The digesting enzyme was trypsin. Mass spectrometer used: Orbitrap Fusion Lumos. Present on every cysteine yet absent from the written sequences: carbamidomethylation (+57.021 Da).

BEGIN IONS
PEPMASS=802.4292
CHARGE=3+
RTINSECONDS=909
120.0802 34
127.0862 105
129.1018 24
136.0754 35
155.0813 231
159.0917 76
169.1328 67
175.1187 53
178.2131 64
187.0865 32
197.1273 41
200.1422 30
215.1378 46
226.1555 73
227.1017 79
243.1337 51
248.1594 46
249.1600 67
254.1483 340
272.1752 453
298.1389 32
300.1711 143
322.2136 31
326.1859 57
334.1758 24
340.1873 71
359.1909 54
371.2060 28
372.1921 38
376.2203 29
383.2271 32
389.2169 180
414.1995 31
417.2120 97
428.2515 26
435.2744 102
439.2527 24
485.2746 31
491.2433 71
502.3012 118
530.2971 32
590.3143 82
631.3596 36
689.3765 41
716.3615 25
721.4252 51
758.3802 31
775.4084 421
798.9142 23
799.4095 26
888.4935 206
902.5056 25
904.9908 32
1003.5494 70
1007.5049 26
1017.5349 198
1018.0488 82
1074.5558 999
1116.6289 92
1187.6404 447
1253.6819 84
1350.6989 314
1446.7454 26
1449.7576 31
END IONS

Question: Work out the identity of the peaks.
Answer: 248.16 -> y2 +TK; 376.22 -> y3 +Q; 491.24 -> y4 +D; 590.31 -> y5 +V; 689.38 -> y6 +V; 1116.63 -> y10; 1253.68 -> y11 +H; 798.91 -> y14++ +DEV; 904.99 -> y16++ +LV; 1018.05 -> y18++ +PE; 300.17 -> b2 +WI; 371.21 -> b3 +A; 129.10 -> y1-H2O; 359.19 -> y3-NH3; 272.18 -> a2; 298.14 -> internal-APE; 340.19 -> internal-PEL; 428.25 -> internal-SNLL; 439.25 -> internal-PELV; 159.09 -> imm W; 799.41 -> y14++ iso1

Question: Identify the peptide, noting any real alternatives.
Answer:
1) WIAPELVDEVHSNLLVVDQTK | 0.99

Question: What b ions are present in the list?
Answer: b2 and b3.